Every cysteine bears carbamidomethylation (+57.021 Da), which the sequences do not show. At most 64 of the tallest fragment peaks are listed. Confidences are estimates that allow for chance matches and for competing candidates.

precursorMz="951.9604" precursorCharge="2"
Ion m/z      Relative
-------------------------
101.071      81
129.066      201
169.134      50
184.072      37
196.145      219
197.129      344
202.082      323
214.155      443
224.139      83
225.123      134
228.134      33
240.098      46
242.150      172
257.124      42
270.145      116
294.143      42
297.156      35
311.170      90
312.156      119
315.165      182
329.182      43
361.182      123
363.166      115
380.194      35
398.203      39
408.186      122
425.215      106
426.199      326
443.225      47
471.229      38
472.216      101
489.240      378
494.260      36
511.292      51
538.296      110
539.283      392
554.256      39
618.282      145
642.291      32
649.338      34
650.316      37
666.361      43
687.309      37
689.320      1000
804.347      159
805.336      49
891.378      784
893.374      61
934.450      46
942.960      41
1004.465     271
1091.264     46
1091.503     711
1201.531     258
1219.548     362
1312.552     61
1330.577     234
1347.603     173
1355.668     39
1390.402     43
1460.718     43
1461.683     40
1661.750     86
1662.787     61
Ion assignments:
101.07 a(1)
184.07 int. SN-H2O
202.08 int. SN
214.16 a(2)
224.14 b(2)-H2O
225.12 b(2)-NH3
228.13 int. NL
242.15 b(2)
257.12 int. QQ
297.16 int. ISN-H2O
311.17 b(3)-H2O
312.16 b(3)-NH3
315.17 int. ISN
329.18 b(3)
361.18 y(3)
425.22 b(4)-H2O
426.20 b(4)-NH3
443.23 b(4)
471.23 y(4)-H2O
472.22 y(4)-NH3
489.24 y(4)
538.30 b(5)-H2O
539.28 b(5)-NH3
618.28 y(5)
666.36 b(6)-H2O
689.32 y(6)
804.35 y(7)
891.38 y(8)
942.96 parent-H2O++
1004.47 y(9)
1091.50 y(10)
1201.53 y(11)-H2O
1219.55 y(11)
1330.58 y(12)-NH3
1347.60 y(12)
1661.75 y(15)
Best match: QISNLQQSISDAEQRGE
Chance of being right: 99%
Mods: none
Formula: C76H127N25O32
Monoisotopic mass: 1901.9079 Da
Explained intensity: 79%
From protein: Keratin, type II cytoskeletal 1 (KRT1, P04264)
Protein's organism: Homo sapiens
Peptide ends: one end was not made by the enzyme

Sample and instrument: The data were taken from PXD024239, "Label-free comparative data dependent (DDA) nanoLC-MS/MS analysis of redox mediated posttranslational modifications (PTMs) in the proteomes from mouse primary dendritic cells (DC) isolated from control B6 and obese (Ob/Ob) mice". The material is from Mus musculus. The enzyme used for digestion was trypsin. The experiment used Q Exactive HF as its mass spectrometer.